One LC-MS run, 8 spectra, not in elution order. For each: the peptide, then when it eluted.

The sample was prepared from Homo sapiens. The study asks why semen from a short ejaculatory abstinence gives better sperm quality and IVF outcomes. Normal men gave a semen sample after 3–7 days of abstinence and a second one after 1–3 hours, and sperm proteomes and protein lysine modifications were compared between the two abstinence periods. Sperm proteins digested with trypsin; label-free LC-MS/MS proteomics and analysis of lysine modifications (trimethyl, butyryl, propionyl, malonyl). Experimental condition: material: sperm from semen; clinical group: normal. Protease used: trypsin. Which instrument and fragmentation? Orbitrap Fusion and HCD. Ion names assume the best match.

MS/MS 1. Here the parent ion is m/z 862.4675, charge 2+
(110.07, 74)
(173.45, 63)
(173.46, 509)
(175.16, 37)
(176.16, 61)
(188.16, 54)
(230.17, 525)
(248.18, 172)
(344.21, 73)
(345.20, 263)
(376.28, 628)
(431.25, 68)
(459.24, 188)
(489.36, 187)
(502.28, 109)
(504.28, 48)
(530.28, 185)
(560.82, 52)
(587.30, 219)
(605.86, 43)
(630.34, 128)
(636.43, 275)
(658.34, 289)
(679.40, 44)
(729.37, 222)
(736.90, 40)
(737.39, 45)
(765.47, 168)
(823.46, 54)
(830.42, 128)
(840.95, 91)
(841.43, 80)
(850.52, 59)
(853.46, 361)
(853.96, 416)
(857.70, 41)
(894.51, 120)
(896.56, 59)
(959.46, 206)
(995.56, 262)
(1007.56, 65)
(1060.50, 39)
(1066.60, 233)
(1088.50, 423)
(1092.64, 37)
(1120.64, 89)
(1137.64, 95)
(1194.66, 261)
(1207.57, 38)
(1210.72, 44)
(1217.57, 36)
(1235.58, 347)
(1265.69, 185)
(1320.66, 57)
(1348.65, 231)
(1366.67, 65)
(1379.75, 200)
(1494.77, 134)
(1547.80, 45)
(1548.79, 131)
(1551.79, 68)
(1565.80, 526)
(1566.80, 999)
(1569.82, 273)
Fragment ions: y1 +K[TMT6plex] at 376.28 | y2 +I at 489.36 | y3 +F at 636.43 | y4 +E at 765.47 | y5 +E at 894.51 | y6 +T at 995.56 | y7 +A at 1066.60 | y8 +A at 1137.64 | y9 +G at 1194.66 | y10 +A at 1265.69 | y11 +N at 1379.75 | b1 +[TMT6plex]-D at 345.20 | b2 +N at 459.24 | b3 +A at 530.28 | b4 +G at 587.30 | b5 +A at 658.34 | b6 +A at 729.37 | b7 +T at 830.42 | b8 +E at 959.46 | b9 +E at 1088.50 | b10 +F at 1235.58 | b11 +I at 1348.65 | b10-H2O at 1217.57 | a2 at 431.25 | a3 at 502.28 | a5 at 630.34 | a9 at 1060.50 | a10 at 1207.57 | a11 at 1320.66 | p-H2O^2+ at 853.46 | cleaved tag at 230.17 | p-H2O^2+ isotope at 853.96
Possible peptides: {"[TMT6plex]-DNAGAATEEFIK[TMT6plex]": "99%"}
RT (min): 23.4

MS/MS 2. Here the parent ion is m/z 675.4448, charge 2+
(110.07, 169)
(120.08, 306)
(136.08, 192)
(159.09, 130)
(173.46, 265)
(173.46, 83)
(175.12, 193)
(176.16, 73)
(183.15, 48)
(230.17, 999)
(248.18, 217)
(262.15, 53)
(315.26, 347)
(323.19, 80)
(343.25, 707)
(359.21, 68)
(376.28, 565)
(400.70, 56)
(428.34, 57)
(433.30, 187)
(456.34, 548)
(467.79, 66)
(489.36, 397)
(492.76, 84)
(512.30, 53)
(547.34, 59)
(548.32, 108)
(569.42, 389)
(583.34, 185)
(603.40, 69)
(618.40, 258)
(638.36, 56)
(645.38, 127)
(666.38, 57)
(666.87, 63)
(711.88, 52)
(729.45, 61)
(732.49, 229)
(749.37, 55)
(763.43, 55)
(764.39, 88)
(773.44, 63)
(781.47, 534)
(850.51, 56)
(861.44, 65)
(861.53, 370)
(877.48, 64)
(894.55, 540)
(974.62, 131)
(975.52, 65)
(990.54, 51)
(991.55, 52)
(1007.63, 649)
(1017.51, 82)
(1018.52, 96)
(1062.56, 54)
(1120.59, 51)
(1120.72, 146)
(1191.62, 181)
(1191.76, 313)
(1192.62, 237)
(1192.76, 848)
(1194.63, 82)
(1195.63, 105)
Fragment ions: y1 +K[TMT6plex] at 376.28 | y2 +L at 489.36 | y3 +E at 618.40 | y4 +Y at 781.47 | y5 +L at 894.55 | y6 +I at 1007.63 | b1 +[TMT6plex]-I at 343.25 | b2 +I at 456.34 | b3 +L at 569.42 | b4 +Y at 732.49 | b5 +E at 861.53 | b6 +L at 974.62 | a1 at 315.26 | a2 at 428.34 | imm(Y) at 136.08 | cleaved tag at 230.17
Possible peptides: {"[TMT6plex]-IILYELK[TMT6plex]": "99%"}
RT (min): 32.5

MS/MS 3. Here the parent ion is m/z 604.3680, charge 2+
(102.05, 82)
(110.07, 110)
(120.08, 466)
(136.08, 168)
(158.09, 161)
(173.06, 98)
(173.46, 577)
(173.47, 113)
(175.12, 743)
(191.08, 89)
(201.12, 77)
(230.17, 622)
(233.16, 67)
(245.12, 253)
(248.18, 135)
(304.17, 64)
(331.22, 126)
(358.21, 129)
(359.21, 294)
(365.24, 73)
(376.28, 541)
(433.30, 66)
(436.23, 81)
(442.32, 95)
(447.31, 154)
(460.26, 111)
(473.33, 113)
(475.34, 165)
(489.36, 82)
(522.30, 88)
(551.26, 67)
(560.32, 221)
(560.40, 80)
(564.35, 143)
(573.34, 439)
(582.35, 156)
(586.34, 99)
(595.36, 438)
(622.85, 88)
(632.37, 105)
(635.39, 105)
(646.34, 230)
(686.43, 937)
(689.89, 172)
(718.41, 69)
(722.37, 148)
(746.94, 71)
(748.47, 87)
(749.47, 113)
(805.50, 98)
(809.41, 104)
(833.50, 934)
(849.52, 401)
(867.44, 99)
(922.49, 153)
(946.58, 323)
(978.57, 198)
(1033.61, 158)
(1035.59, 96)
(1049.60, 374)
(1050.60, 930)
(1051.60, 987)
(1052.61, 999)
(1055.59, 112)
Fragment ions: y1 +R at 175.12 | y4 +FLS at 522.30 | y5 +L at 635.39 | y6 +L at 748.47 | y7 +T at 849.52 | b1 +[TMT6plex]-E at 359.21 | b2 +T at 460.26 | b3 +L at 573.34 | b4 +L at 686.43 | b5 +F at 833.50 | b6 +L at 946.58 | b7 +S at 1033.61 | y1-NH3 at 158.09 | y2-NH3 at 245.12 | y3-NH3 at 358.21 | a1 at 331.22 | a5 at 805.50 | p-H2O^2+ at 595.36 | imm(E) at 102.05 | imm(F) at 120.08 | cleaved tag at 230.17
Possible peptides: {"[TMT6plex]-ETLLFLSR": "99%"}
Probable second peptide in the scan: [TMT6plex]-LMGDYLLR (2+, m/z 605.35): y4 at 564.35 | b4 at 646.34 | b5 at 809.41 | y7 at 867.44 | b6 at 922.49
RT (min): 30.1

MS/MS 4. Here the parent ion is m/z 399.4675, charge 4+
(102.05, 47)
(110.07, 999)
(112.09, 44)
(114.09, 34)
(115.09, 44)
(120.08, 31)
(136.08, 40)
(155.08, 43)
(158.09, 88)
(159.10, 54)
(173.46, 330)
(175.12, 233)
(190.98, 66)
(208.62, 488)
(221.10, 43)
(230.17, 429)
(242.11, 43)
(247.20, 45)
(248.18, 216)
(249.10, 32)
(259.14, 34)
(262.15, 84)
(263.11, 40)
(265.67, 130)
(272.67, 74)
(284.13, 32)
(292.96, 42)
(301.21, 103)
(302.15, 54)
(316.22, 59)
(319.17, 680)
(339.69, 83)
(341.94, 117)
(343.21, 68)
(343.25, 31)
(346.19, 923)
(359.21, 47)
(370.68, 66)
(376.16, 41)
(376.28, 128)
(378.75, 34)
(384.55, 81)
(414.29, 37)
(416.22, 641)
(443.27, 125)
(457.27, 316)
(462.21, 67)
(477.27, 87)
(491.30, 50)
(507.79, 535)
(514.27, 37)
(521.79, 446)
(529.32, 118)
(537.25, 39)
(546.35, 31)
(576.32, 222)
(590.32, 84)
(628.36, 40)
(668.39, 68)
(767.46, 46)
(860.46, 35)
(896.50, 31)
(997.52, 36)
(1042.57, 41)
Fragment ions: y1 +R at 175.12 | y2 +S at 262.15 | y3 +G at 319.17 | y4 +P at 416.22 | y4^2+ at 208.62 | b1 +[TMT6plex]-A at 301.21 | b2 +L at 414.29 | b3 +D at 529.32 | b4^2+ +R at 343.21 | b6^2+ +VE at 457.27 | b7 +E at 1042.57 | b7^2+ at 521.79 | b8^2+ +H at 590.32 | y1-NH3 at 158.09 | y3-NH3 at 302.15 | b4-NH3 at 668.39 | b5-NH3 at 767.46 | b6-NH3 at 896.50 | int PG at 155.08 | int PGS at 242.11 | int RVEE at 514.27 | imm(E) at 102.05 | imm(H) at 110.07 | imm(R-NH3) at 112.09 | cleaved tag at 230.17
Possible peptides: {"[TMT6plex]-ALDRVEEHPGSR": "99%"}
RT (min): 11.7

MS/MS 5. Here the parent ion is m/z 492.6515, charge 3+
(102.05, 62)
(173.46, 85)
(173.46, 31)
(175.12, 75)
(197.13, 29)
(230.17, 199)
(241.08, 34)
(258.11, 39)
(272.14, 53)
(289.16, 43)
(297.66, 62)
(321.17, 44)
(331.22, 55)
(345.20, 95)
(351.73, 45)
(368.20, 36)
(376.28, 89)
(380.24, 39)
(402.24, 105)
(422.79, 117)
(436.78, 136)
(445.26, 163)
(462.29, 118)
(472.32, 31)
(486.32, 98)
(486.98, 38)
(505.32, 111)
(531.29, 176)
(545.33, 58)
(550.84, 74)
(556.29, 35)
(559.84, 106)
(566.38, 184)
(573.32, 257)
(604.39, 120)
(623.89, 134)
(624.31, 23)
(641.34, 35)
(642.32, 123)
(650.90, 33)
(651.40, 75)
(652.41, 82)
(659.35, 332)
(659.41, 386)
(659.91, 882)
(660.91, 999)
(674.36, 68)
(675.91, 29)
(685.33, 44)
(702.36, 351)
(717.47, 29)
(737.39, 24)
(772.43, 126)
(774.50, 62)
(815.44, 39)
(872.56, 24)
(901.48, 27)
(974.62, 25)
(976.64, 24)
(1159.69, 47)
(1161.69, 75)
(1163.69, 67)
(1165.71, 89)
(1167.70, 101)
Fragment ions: y1 +K[TMT6plex] at 376.28 | y2 +E at 505.32 | y3 +V at 604.39 | y4 +L at 717.47 | y6^2+ +K[TMT6plex]G at 566.38 | b1 +[TMT6plex]-D at 345.20 | b2^2+ +K[TMT6plex] at 351.73 | b3^2+ +G at 380.24 | b4 +L at 872.56 | b4^2+ at 436.78 | b5^2+ +V at 486.32 | b6^2+ +E at 550.84 | imm(E) at 102.05 | cleaved tag at 230.17
Possible peptides: {"[TMT6plex]-DK[TMT6plex]GLVEK[TMT6plex]": "99%"}
RT (min): 17.0

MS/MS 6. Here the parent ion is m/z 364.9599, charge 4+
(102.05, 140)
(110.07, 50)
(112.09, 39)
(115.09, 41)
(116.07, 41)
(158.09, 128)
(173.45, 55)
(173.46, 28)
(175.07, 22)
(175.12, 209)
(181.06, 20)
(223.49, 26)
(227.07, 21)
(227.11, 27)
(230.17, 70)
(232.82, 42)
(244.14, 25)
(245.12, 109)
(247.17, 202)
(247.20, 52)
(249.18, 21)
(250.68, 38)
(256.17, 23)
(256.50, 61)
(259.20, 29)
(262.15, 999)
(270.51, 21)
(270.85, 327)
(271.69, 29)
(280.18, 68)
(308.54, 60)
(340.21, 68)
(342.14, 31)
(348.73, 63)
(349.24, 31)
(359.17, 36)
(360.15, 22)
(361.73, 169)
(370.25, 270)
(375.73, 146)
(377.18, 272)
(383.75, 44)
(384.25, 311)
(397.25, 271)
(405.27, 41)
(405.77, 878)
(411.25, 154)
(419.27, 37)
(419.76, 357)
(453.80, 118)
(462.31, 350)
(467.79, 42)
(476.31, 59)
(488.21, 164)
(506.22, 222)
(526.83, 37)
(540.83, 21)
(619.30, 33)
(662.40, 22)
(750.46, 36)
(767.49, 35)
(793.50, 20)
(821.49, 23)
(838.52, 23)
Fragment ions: y1 +R at 175.12 | y2 +S at 262.15 | y3 +D at 377.18 | y4 +E at 506.22 | y5 +L at 619.30 | b2^2+ +[TMT6plex]-RR at 271.69 | b4^2+ +PG at 348.73 | b4^3+ at 232.82 | b5 +A at 767.49 | b5^2+ at 384.25 | b5^3+ at 256.50 | b6 +A at 838.52 | b6^2+ at 419.76 | b6^3+ at 280.18 | b7^2+ +L at 476.31 | b8^2+ +E at 540.83 | y1-NH3 at 158.09 | y2-H2O at 244.14 | y2-NH3 at 245.12 | y3-H2O at 359.17 | y3-NH3 at 360.15 | y4-H2O at 488.21 | b4-NH3^2+ at 340.21 | b5-NH3 at 750.46 | b5-NH3^2+ at 375.73 | b6-NH3 at 821.49 | b6-NH3^2+ at 411.25 | b7-NH3^2+ at 467.79 | imm(E) at 102.05 | imm(R-NH3) at 112.09 | cleaved tag at 230.17
Possible peptides: {"[TMT6plex]-RRPGAALEDSR": "99%"}
RT (min): 8.6

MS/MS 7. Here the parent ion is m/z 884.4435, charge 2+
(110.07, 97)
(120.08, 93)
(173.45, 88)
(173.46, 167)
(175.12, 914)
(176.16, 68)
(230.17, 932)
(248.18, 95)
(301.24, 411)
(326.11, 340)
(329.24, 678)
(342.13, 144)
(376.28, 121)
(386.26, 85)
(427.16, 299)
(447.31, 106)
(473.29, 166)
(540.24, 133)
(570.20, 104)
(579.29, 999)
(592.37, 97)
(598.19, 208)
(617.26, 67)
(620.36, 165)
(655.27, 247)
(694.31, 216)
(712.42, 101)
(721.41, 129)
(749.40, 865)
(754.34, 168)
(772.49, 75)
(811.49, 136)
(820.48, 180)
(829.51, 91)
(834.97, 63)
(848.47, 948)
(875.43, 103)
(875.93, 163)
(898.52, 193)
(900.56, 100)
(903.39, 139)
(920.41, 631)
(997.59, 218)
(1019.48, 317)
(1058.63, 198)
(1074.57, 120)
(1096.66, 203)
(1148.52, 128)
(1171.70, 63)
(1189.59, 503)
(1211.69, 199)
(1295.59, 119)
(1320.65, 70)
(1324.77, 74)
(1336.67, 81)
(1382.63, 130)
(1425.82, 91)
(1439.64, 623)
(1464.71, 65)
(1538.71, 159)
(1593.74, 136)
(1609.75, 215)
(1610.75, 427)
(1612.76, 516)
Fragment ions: y1 +R at 175.12 | y4 +FQE at 579.29 | y5 +D at 694.31 | y7 +PE at 920.41 | y8 +V at 1019.48 | y9 +E at 1148.52 | y10 +F at 1295.59 | y11 +S at 1382.63 | y12 +G at 1439.64 | b1 +[TMT6plex]-V at 329.24 | b2 +G at 386.26 | b3 +S at 473.29 | b4 +F at 620.36 | b5 +E at 749.40 | b6 +V at 848.47 | b8 +PE at 1074.57 | b9 +D at 1189.59 | b10 +F at 1336.67 | b11 +Q at 1464.71 | y7-NH3 at 903.39 | a1 at 301.24 | a4 at 592.37 | a5 at 721.41 | a6 at 820.48 | p-H2O^2+ at 875.43 | p-NH3^2+ at 875.93 | int PED at 342.13 | int PEDFQ at 617.26 | imm(F) at 120.08 | cleaved tag at 230.17
Possible peptides: {"[TMT6plex]-VGSFEVPEDFQER": "99%"}
RT (min): 27.4

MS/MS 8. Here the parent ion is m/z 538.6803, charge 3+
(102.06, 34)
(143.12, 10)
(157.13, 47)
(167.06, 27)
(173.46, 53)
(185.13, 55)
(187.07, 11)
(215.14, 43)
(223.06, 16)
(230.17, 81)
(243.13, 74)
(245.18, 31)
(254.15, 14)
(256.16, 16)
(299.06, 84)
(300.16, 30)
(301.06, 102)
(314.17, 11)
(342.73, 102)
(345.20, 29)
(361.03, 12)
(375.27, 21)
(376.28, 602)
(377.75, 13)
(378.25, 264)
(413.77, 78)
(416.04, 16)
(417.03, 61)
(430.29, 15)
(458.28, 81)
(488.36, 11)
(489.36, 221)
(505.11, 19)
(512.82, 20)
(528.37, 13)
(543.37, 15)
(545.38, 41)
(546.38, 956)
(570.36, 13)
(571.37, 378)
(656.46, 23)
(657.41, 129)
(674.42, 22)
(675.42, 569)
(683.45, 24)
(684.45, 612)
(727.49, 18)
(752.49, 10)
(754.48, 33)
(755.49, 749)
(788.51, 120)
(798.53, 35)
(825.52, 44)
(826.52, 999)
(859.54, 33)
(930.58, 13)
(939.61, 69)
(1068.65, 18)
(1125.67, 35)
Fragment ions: y1 +K[TMT6plex] at 376.28 | y2 +L at 489.36 | y2^2+ at 245.18 | y3 +G at 546.38 | y4 +E at 675.42 | y5 +L at 788.51 | y6 +A at 859.54 | y7 +A at 930.58 | b1 +[TMT6plex]-D at 345.20 | b2 +L at 458.28 | b3 +L at 571.37 | b4 +L at 684.45 | b5 +A at 755.49 | b6 +A at 826.52 | b7 +L at 939.61 | b8 +E at 1068.65 | b9 +G at 1125.67 | y3-H2O at 528.37 | y4-H2O at 657.41 | y9-NH3^2+ at 570.36 | a2 at 430.29 | a3 at 543.37 | a4 at 656.46 | a5 at 727.49 | a6 at 798.53 | int LA-CO at 157.13 | int LA at 185.13 | int EG at 187.07 | int LE-CO at 215.14 | int LE at 243.13 | int LAA at 256.16 | int LEG at 300.16 | int ALE at 314.17 | imm(E) at 102.06 | cleaved tag at 230.17
Possible peptides: {"[TMT6plex]-DLLLAALEGLK[TMT6plex]": "99%"}
RT (min): 37.1